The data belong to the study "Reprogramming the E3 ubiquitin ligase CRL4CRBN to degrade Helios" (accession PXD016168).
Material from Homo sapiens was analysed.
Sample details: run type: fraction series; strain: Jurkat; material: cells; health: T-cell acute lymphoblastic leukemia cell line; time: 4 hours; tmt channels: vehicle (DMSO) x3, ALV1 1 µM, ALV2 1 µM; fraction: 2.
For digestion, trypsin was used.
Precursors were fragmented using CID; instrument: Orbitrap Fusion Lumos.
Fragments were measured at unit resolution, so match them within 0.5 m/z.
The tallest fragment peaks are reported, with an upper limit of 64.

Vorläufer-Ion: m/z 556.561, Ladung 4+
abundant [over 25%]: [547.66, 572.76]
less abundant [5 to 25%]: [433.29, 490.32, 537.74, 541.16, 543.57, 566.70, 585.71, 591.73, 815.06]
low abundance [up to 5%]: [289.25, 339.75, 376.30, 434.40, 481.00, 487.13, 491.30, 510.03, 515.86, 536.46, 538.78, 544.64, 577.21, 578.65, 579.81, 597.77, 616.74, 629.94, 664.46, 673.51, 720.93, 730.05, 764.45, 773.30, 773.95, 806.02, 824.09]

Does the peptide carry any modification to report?
Yes, the peptide is modified: a TMT 6/10/11-plex tag on the N-terminus and a TMT 6/10/11-plex tag on K16.

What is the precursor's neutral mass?
From (m/z − 1.00728) × 4 we get 2222.215 Da.

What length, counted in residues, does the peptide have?
16 residues long.

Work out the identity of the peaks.
376.30,y1 +K[+229.1629]
433.29,y2 +G
490.32,y3 +G
577.21,y4 +S
629.94,b8++
824.09,b12++
434.40,y2 13C
491.30,y3 13C

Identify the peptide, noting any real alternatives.
1) [+229.1629]-QELFHQFVSLSTSGGK[+229.1629] | almost certain, 99%